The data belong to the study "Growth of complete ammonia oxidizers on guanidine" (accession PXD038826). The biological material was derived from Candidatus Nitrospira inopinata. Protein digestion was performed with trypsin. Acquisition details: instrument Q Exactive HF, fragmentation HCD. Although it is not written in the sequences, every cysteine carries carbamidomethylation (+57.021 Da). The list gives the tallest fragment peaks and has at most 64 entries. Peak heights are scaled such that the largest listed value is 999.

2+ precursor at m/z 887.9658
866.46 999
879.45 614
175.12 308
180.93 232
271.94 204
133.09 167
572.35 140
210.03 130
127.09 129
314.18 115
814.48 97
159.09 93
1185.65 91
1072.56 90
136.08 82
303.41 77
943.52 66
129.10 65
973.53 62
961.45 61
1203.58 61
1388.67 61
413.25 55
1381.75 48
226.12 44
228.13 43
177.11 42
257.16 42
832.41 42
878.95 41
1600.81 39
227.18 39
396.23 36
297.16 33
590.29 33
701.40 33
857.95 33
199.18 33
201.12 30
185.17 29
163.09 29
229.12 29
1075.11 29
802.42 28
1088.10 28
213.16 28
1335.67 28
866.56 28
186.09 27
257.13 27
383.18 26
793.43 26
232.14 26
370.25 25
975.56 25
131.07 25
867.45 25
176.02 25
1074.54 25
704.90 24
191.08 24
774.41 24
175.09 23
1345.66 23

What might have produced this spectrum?
(carb)-FWGRIEELEGQIVR (0.85); else anything else (0.15)

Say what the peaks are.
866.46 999 ?
879.45 614 parent-NH3²⁺
175.12 308 y1
180.93 232 ?
271.94 204 ?
133.09 167 ?
572.35 140 y5
210.03 130 ?
127.09 129 ?
314.18 115 ?
814.48 97 y7
159.09 93 Imm-W
1185.65 91 y10
1072.56 90 y9
136.08 82 ?
303.41 77 ?
943.52 66 y8
129.10 65 ?
973.53 62 ?
961.45 61 b7
1203.58 61 b9
1388.67 61 b11
413.25 55 ?
1381.75 48 y12-NH3
226.12 44 ?
228.13 43 ?
177.11 42 ?
257.16 42 y2-NH3
832.41 42 b6
878.95 41 parent-H2O²⁺
1600.81 39 b13
227.18 39 ?
396.23 36 ?
297.16 33 ?
590.29 33 b4
701.40 33 y6
857.95 33 ?
199.18 33 ?
201.12 30 ?
185.17 29 ?
163.09 29 a1
229.12 29 ?
1075.11 29 ?
802.42 28 ?
1088.10 28 ?
213.16 28 ?
1335.67 28 ?
866.56 28 ?
186.09 27 ?
257.13 27 ?
383.18 26 ?
793.43 26 ?
232.14 26 ?
370.25 25 y3-NH3
975.56 25 ?
131.07 25 ?
867.45 25 ?
176.02 25 ?
1074.54 25 b8
704.90 24 ?
191.08 24 b1
774.41 24 ?
175.09 23 ?
1345.66 23 ?